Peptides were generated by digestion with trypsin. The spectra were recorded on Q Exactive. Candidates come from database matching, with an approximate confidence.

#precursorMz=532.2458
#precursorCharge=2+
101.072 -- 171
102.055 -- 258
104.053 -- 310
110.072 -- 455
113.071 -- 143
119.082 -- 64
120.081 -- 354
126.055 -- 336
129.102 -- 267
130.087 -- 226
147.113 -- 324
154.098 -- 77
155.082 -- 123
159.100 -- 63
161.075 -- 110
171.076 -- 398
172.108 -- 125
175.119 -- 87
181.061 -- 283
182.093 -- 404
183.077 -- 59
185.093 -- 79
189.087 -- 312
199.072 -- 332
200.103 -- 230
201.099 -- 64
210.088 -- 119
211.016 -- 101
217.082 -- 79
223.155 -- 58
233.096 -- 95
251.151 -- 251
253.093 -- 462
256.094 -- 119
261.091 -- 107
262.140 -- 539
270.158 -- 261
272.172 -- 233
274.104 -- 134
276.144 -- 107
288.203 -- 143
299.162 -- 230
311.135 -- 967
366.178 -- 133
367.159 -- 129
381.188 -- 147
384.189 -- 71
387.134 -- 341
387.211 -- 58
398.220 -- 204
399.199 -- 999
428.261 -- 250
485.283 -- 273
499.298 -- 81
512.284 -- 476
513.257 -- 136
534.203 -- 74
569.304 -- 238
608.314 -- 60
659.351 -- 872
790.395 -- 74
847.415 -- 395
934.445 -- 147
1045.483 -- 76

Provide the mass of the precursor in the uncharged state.
1062.477 Da = 2 × (m/z − 1.00728).

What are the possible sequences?
ESGMFLHDK, almost certain

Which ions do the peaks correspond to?
102.055	a1
104.053	M immonium
110.072	H immonium
120.081	F immonium
129.102	y1-H2O
130.087	y1-NH3
147.113	y1
189.087	a2
199.072	b2-H2O
217.082	b2
223.155	int(LH-CO)
251.151	int(LH)
253.093	int(HD)
256.094	b3-H2O
262.140	y2
274.104	b3
366.178	int(LHD)
381.188	y3-H2O
387.134	b4-H2O
398.220	int(FLH)
399.199	y3
512.284	y4
534.203	b5-H2O
659.351	y5
790.395	y6
847.415	y7
934.445	y8

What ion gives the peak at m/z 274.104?
The peak at m/z 274.104 belongs to b3, i.e. the first 3 residues (ESG), charge 1+.

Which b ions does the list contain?
b2 and b3.

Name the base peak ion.
That peak, m/z 399.199, is y3: the last 3 residues (HDK), charge 1+.

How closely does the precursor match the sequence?
Since the calculated m/z is 532.2475, the error works out to -3.2 ppm.